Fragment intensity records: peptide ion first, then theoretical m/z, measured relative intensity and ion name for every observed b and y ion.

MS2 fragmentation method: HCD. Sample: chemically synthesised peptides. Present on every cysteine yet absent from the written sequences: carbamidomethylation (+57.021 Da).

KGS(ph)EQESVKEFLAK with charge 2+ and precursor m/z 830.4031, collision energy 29
147.113 42 y1
186.124 18 b2
218.150 100 y2
331.234 70 y3
478.302 77 y4
607.345 54 y5
610.223 30 b5
654.346 16 y11++
665.290 18 b11++
721.832 35 b12++
735.440 38 y6
737.845 47 y12++
739.266 47 b6
757.350 53 b13++
766.356 58 y13++
921.540 62 y8
925.366 60 b8
1050.583 46 y9
1053.461 25 b9
1178.642 33 y10
1182.504 16 b10
1307.684 35 y11
1442.656 22 b12

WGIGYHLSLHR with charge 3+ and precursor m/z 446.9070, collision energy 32
156.593 2 y2++
175.119 44 y1
244.108 10 b2
256.651 2 y4++
312.178 19 y2
313.193 4 y5++
381.722 52 y6++
414.214 2 b4
425.262 18 y3
463.254 9 y7++
491.764 41 y8++
512.294 100 y4
548.307 14 y9++
576.817 51 y10++
625.378 78 y5
762.437 36 y6
925.500 5 y7
982.522 17 y8

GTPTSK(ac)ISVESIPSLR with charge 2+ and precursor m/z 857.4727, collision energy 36
159.076 2 b2
175.119 15 y1
288.203 3 y2
357.177 2 b4
375.235 3 y3
457.253 2 b9++
472.288 53 y4
585.372 8 y5
614.314 2 b6
672.404 27 y6
778.438 3 y14++
801.446 28 y7
900.515 20 y8
987.547 100 y9
1100.631 51 y10
1270.737 17 y11
1357.769 19 y12
1458.816 8 y13
1555.869 3 y14

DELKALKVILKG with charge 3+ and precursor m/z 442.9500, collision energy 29
204.134 58 y2
215.655 2 y4++
245.077 88 b2
265.189 25 y5++
317.218 56 y3
329.237 18 y6++
358.161 11 b3
385.779 4 y7++
399.740 7 b7++
421.297 18 y8++
430.302 80 y4
449.274 33 b8++
485.345 41 y9++
486.256 9 b4
505.816 14 b9++
529.371 68 y5
541.887 100 y10++
557.293 31 b5
562.358 6 b10++
606.408 7 y11++
626.405 2 b11++
657.466 10 y6
670.377 44 b6
770.550 4 y7
798.472 15 b7
841.587 15 y8
897.540 5 b8
1010.624 4 b9

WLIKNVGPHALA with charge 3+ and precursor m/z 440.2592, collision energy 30
203.139 43 y2
300.171 72 b2
411.235 35 y4
413.255 11 b3
453.761 57 y9++
508.288 51 y5
510.303 41 y10++
523.301 93 b9++
558.819 47 b10++
565.309 100 y6
566.846 38 y11++
655.393 16 b5
664.378 41 y7
778.421 72 y8
811.482 18 b7
906.516 45 y9

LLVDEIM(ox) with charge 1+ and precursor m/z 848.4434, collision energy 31
166.053 76 y1
227.175 90 b2
279.137 100 y2
326.244 10 b3
441.271 28 b4
570.313 55 b5

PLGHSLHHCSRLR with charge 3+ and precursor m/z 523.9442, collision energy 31
175.119 5 y1
211.144 10 b2
268.166 5 b3
405.224 2 b4
414.716 4 y6++
440.233 2 b8++
483.246 4 y7++
492.257 8 b5
539.788 5 y8++
583.304 26 y9++
651.833 14 y10++
680.344 100 y11++
691.367 3 y5
736.886 38 y12++
742.399 5 b7